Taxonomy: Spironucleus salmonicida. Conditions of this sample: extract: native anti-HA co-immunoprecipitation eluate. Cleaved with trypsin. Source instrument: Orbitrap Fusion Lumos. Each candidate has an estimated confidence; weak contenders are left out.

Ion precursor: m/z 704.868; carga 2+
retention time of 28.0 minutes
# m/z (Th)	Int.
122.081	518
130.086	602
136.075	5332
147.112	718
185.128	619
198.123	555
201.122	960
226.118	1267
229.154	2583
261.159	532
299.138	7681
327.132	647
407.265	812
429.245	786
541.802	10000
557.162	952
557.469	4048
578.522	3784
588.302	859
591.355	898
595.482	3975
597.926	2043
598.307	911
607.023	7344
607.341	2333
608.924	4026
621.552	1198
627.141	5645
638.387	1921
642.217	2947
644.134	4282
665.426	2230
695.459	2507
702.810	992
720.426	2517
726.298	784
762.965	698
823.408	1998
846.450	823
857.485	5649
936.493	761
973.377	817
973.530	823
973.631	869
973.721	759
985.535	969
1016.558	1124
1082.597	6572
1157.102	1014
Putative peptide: YYPQHLAEFLK
Match confidence: firm
Elemental formula: C69H97N15O17 | Calculated monoisotopic mass: 1407.7187 Da | Share of listed intensity explained: 40% | Cleavages seen: 7 of 10 | Protein: Clathrin heavy chain (SS50377_14164, V6LQ88) | Location: 1607-1617
Ions assigned: 147.112 is y1+; 407.265 is y3+; 607.341 is y5+; 720.426 is y6+; 857.485 is y7+; 429.245 is y7++; 985.535 is y8+; 1082.597 is y9+; 541.802 is y9++; 327.132 is b2+; 130.086 is y1-NH3+; 299.138 is a2+; 136.075 is imm. Y